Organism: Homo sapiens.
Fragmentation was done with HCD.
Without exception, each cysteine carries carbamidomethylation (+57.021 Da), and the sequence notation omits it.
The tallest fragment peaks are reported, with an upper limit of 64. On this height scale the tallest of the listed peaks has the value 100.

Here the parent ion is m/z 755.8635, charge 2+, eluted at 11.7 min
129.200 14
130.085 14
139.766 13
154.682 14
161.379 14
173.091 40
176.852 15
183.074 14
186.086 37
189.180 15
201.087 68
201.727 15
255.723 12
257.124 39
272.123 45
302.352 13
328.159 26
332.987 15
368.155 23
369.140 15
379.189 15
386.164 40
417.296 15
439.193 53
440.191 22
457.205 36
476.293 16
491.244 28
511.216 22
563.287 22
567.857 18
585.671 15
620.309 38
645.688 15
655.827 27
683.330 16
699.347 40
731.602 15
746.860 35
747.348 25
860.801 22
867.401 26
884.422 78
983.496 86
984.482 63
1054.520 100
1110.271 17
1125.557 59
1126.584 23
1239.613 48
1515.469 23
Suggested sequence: EAANAAVQGHASQEK
Reliability: 99%
Close rivals: none in contention
Formula: C61H99N21O24; Calculated mass: 1509.7172 Da; Mass error: -3.1 ppm; Cleavages seen: 8 of 14; Protein's organism: Homo sapiens; Observed mass: 1509.712 Da; Order not shown by the fragments: E1-A2, Q8-G9, H10-A11, S12-K15
Ions assigned: y4 (491.24), y6 (699.35), y8 (884.42), y9 (983.50), y10 (1054.52), y11 (1125.56), y11++ (563.29), y12 (1239.61), y12++ (620.31), y13++ (655.83), b2 (201.09), b3 (272.12), b4 (386.16), b5 (457.21), y1-NH3 (130.09), y8-NH3 (867.40), b2-H2O (183.07), b4-H2O (368.16), b4-NH3 (369.14), b5-H2O (439.19), b6-NH3 (511.22), a2 (173.09), p-H2O++ (746.86), p-NH3++ (747.35), internal-AN (186.09), internal-AAN (257.12), internal-AANA (328.16)